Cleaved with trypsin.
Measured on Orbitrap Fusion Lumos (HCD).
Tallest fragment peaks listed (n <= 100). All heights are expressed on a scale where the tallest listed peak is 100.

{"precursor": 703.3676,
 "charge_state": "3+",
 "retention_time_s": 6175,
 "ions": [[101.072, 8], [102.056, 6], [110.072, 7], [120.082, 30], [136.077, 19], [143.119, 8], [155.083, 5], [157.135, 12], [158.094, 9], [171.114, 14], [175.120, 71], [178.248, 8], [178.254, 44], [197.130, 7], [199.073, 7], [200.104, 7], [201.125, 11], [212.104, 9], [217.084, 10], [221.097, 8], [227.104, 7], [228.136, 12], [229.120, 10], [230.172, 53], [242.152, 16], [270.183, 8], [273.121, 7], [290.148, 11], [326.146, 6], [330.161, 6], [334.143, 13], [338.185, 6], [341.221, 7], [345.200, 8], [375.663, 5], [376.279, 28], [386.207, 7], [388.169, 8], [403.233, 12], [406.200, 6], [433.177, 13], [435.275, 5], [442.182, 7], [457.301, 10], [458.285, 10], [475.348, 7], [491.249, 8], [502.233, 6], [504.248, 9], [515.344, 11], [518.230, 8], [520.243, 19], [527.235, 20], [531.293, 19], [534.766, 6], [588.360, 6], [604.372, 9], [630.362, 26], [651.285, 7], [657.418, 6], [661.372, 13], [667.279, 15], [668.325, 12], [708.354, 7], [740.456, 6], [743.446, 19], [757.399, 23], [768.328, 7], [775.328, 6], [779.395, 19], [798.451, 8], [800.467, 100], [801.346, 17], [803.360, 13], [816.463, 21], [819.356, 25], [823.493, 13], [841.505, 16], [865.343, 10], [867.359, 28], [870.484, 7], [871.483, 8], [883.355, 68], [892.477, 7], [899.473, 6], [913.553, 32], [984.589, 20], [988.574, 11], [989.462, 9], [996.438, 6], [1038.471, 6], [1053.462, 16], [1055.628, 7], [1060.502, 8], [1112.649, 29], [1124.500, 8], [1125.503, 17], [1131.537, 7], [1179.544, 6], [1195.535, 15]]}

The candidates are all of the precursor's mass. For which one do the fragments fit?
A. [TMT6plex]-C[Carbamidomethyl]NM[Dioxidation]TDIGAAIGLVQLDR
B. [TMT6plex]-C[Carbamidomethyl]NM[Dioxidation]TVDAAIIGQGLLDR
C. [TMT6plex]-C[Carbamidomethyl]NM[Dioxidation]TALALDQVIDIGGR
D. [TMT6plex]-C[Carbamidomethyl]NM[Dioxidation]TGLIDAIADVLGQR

A = [TMT6plex]-C[Carbamidomethyl]NM[Dioxidation]TDIGAAIGLVQLDR. Matched fragment ions of the b and y series: 19 for A, 11 for B, 5 for C and 5 for D.

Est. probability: 0.90
Labelled peaks: {"101.072": "Imm-Q", "158.094": "y1-NH3", "175.120": "y1", "200.104": "int(GAA)", "230.172": "intact tag", "242.152": "int(IGA)", "270.183": "int(GLV)", "273.121": "y2-NH3", "290.148": "y2", "341.221": "int(LVQ)", "386.207": "y3-NH3", "403.233": "y3", "504.248": "b2", "531.293": "y4", "604.372": "y12-H2O++", "630.362": "y5", "667.279": "b3", "743.446": "y6", "768.328": "b4", "800.467": "y7", "865.343": "b5-H2O", "883.355": "b5", "913.553": "y8", "984.589": "y9", "996.438": "b6", "1053.462": "b7", "1055.628": "y10", "1112.649": "y11", "1124.500": "b8", "1195.535": "b9"}